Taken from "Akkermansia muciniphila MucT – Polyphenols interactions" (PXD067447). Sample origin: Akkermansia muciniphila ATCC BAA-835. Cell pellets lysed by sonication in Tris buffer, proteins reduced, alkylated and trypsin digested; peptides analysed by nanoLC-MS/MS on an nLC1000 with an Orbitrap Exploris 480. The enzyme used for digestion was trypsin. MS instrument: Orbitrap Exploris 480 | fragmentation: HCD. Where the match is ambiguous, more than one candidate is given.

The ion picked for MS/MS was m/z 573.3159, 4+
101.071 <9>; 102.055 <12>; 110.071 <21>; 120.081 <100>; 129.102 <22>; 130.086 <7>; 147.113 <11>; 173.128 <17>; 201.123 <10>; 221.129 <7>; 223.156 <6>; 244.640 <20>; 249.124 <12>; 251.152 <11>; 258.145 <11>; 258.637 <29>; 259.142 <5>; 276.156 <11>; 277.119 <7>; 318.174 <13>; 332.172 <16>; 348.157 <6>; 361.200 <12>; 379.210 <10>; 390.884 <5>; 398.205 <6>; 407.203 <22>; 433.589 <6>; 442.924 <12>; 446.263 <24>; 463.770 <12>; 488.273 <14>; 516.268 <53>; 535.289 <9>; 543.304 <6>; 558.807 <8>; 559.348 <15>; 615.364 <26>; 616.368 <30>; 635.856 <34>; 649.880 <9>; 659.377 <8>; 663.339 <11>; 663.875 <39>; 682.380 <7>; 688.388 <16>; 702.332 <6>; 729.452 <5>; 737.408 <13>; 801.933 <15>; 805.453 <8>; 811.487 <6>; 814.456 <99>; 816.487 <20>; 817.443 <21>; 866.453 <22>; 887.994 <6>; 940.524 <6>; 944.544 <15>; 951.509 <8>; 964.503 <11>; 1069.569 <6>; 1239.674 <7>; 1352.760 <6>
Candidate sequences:
1. HIQHFPVRTPIFEELGIEK: confident, 99%
Modifications: none
Molecular formula: C107H164N28O28
Calculated monoisotopic mass: 2289.2270 Da
Precursor mass error: +3.3 ppm
Share of listed intensity explained: 68%
Cleavages seen: 13 of 18
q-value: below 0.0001
From protein: Ribonuclease G (Amuc_0541, B2UP09)
Precursor neutral mass: 2289.234 Da
Ions assigned: y(1) at 147.11, y(2) at 276.16, y(4) at 446.26, y(5) at 559.35, y(6) at 688.39, y(7) at 817.44, y(8) at 964.50, y(14)²⁺ at 814.46, y(14)³⁺ at 543.30, y(15)²⁺ at 887.99, b(2) at 251.15, b(3) at 379.21, b(4) at 516.27, b(4)²⁺ at 258.64, b(5) at 663.34, b(5)²⁺ at 332.17, b(9)²⁺ at 558.81, b(11)²⁺ at 663.88, b(11)³⁺ at 442.92, b(12)²⁺ at 737.41, b(13)²⁺ at 801.93, b(14)²⁺ at 866.45, b(16)²⁺ at 951.51, y(1)-H2O at 129.10, y(1)-NH3 at 130.09, y(2)-H2O at 258.15, y(14)-H2O²⁺ at 805.45, b(3)-H2O at 361.20, a(2) at 223.16, a(4) at 488.27, internal FE-CO at 249.12, internal FE at 277.12, imm Q at 101.07, imm E at 102.06, imm H at 110.07, imm F at 120.08